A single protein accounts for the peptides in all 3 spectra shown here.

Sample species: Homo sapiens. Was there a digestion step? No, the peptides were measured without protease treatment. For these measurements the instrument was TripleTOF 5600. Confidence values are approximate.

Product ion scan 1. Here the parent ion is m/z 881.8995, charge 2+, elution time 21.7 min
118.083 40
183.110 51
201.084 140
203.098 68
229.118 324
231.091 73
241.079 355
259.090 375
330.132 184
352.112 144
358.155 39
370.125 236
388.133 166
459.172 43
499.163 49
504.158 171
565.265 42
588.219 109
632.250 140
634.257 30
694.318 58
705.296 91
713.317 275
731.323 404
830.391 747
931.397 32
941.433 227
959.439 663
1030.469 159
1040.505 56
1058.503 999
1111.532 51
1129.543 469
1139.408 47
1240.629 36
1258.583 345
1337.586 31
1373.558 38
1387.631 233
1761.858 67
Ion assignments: 1058.503: b10 | 830.391: b8 | 959.439: b9 | 1129.543: b11 | 731.323: b7 | 259.090: int EE | 241.079: int EE-18 | 1258.583: b12 | 229.118: y2-18 | 713.317: b7-18 | 370.125: int EEE-18 | 1387.631: b13 | 941.433: b9-18 | 330.132: int AEE | 504.158: b5 | 388.133: int EEE | 201.084: int AE | 632.250: b6 | 705.296: y6 | 694.318: b13^2 | 1111.532: b11-18 | 459.172: int AEEE | 634.257: y5
First choice: DGSEDKVVEVAEEEEV
Confidence: 99%

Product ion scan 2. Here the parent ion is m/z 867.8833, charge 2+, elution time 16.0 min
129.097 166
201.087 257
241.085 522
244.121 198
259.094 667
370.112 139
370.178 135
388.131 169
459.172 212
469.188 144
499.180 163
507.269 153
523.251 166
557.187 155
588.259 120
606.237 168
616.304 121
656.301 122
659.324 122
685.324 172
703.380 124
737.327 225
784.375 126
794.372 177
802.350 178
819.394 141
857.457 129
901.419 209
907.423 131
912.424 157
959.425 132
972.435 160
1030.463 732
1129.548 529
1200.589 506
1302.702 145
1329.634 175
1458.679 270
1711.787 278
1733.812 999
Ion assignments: 1030.463: b10 | 259.094: y2-18 | 1129.548: b11 | 1200.589: b12 | 1458.679: b14 | 201.087: int AE | 737.327: y13-18^2 | 459.172: int AEEE | 901.419: b9 | 802.350: b8 | 794.372: b15^2 | 1329.634: b13 | 388.131: y3-18 | 606.237: y5 | 557.187: b6-18 | 784.375: b8-18 | 656.301: b13-18^2
First choice: ADGSEDKVVEVAEEEE
Confidence: 99%

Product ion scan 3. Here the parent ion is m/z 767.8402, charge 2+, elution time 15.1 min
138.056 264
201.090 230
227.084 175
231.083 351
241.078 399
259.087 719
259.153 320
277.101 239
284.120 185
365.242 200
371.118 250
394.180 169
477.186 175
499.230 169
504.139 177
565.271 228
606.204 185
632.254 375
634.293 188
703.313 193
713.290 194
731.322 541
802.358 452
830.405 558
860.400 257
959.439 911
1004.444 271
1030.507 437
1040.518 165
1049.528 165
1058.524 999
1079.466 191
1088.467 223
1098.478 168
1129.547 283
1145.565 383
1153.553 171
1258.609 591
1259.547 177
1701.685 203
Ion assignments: 1058.524: b10 | 959.439: b9 | 259.087: y2-18 | 1258.609: b12 | 830.405: b8 | 731.322: b7 | 1030.507: a10 | 632.254: b6 | 1129.547: b11 | 371.118: b4-18 | 277.101: y2 | 201.090: int AE | 565.271: b11^2 | 713.290: b7-18 | 504.139: b5 | 477.186: y4 | 1040.518: b10-18
First choice: DGSEDKVVEVAEEE
Confidence: 99%

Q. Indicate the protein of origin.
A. Amyloid-beta precursor protein (APP, P05067).

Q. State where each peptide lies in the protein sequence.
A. ADGSEDKVVEVAEEEE (218-233), DGSEDKVVEVAEEE (219-232), DGSEDKVVEVAEEEEV (219-234).

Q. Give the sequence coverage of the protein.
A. 2% coverage, from 17 of 770 residues.